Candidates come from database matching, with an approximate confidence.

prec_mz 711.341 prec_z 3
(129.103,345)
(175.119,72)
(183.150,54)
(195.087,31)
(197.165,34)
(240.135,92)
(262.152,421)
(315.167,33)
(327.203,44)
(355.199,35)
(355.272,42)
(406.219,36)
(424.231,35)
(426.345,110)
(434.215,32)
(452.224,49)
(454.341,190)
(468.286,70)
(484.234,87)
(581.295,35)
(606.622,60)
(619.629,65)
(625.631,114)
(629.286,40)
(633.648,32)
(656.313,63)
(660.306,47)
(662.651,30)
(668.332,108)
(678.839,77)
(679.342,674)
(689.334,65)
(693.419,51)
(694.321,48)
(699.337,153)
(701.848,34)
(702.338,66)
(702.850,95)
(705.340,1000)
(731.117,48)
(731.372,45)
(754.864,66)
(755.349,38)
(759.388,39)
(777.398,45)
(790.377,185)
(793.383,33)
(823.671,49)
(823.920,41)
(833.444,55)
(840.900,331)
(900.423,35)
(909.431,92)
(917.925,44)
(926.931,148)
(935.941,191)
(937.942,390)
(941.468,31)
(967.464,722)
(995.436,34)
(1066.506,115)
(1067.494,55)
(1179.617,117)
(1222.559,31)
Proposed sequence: EKGHTAMSERGDLTLEDSR
Probability: 0.99
Could also be: none found
Mods: none
Share of listed intensity explained: 50%
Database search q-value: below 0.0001
Protein: Alcohol dehydrogenase, iron-containing (DVU_2201, Q729Z6)
Precursor neutral mass: 2131.001 Da
Order not fixed by the main ion series: S8-E9, R10-D12, L13-D17
Assigned peaks:
705.340,p-H2O+++
262.152,y2
937.942,y17++
840.900,y15++
935.941,b17++
790.377,y14++
926.931,b17-H2O++
1066.506,p++
625.631,y17+++
668.332,y18+++
909.431,y16++
240.135,b2-H2O
175.119,y1
754.864,y13++
702.338,y6-H2O
689.334,y12++
606.622,y16+++
833.444,y7
452.224,b4
755.349,b7
900.423,y16-H2O++
424.231,a4
581.295,y10++
315.167,b3
434.215,b4-H2O
195.087,int(GH)
Likely co-fragmented peptide: KILVPVDGSEHAR/2 at m/z 710.90, with b3 355.272, b4 454.341, y6 656.313, y9 967.464, y11 1179.617

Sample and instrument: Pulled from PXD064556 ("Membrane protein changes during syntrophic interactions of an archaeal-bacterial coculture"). The study covers Nitratidesulfovibrio vulgaris str. Hildenborough and Methanococcus maripaludis S2. Experimental condition: material: whole cells; medium: CCMA medium, anaerobic, 37 °C; time: stationary phase. The proteins underwent trypsin digestion. Fragmentation by HCD; spectra measured on Orbitrap Exploris 480.